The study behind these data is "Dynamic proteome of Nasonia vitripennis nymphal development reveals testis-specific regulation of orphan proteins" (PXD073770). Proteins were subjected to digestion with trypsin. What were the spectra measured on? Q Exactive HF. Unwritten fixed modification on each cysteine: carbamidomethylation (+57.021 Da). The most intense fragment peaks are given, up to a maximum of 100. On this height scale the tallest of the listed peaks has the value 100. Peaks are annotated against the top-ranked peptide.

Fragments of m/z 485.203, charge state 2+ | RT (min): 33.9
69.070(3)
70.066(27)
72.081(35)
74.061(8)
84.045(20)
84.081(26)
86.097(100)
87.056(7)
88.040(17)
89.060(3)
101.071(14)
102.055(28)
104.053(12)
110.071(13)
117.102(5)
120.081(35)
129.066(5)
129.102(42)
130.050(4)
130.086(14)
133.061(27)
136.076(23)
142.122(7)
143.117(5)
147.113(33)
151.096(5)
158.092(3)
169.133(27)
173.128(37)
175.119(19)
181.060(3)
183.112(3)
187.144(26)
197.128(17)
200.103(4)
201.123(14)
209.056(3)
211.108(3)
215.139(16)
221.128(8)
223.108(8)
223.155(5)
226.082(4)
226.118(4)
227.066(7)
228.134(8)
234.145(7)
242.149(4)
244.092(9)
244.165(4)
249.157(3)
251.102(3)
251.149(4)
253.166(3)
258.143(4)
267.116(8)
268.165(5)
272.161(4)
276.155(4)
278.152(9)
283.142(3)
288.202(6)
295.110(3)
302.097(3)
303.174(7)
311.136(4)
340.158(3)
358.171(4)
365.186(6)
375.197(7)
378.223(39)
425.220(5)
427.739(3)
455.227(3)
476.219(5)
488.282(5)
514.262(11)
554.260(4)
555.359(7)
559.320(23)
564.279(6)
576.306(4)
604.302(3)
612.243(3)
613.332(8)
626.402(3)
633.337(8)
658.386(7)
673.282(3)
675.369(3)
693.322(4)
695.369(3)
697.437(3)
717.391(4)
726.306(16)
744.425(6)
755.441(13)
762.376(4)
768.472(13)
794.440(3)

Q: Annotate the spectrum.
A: y1 at 147.113, y2 at 278.152, y3 at 425.220, y4 at 554.260, y6 at 726.306, b2 at 244.092, y1-H2O at 129.102, y1-NH3 at 130.086, b2-H2O at 226.082, b2-NH3 at 227.066, a1 at 88.040, immonium E-H2O at 84.045, immonium K-NH3 at 84.081, immonium Q at 101.071, immonium E at 102.055, immonium M at 104.053, immonium F at 120.081

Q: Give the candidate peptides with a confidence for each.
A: DQGDEFMK (near certain)

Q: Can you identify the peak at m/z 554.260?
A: Assignment for m/z 554.260: y4, i.e. the last 4 residues (EFMK), charge 1+.

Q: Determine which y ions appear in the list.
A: y1, y2, y3, y4 and y6.

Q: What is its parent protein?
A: FAS1 domain-containing protein (A0A7M7IPR5), residues 363 to 370 (other genes whose proteins hold it: 8).